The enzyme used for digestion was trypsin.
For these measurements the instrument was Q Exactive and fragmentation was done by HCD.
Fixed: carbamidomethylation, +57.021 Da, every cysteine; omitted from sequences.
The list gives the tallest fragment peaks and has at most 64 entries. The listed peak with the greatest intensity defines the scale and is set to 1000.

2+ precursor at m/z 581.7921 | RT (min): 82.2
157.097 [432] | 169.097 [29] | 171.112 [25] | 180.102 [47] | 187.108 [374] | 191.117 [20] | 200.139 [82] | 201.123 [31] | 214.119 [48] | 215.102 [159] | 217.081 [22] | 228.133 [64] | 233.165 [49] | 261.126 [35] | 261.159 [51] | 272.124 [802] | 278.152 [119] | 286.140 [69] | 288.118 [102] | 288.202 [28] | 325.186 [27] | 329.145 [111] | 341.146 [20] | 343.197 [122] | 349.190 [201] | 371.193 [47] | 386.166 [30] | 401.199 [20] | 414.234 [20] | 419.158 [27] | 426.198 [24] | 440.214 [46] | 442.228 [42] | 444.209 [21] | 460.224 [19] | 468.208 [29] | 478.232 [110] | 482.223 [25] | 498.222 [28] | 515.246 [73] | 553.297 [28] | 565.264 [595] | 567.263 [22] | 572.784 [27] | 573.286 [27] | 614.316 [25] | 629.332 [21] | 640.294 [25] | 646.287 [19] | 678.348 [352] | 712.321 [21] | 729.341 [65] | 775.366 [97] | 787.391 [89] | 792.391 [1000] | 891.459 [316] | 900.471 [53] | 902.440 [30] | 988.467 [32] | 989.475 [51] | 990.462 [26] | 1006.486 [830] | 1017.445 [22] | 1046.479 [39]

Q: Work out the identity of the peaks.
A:
157.097: b2
187.108: internal VD-CO
200.139: internal NI-CO
201.123: internal IS
214.119: internal VN
215.102: internal VD
217.081: internal SE
228.133: internal NI
261.126: y2-NH3
272.124: b3
278.152: y2
288.118: internal SEA
329.145: internal DVN
343.197: a4
349.190: y3
371.193: b4
401.199: internal ISEA
414.234: internal VNIS
419.158: internal SEAM
442.228: internal DVNI
444.209: internal NISE
460.224: y4-H2O
468.208: b5-NH3
478.232: y4
565.264: y5
572.784: p-H2O++
573.286: p-H2O++ M+1
678.348: y6
775.366: y7-NH3
792.391: y7
891.459: y8
988.467: y9-H2O
1006.486: y9

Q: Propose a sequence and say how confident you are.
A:
1. GVDVNISEAMK (0.99)

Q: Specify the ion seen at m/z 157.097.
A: The peak at m/z 157.097 belongs to b2, i.e. the first 2 residues (GV), charge 1+.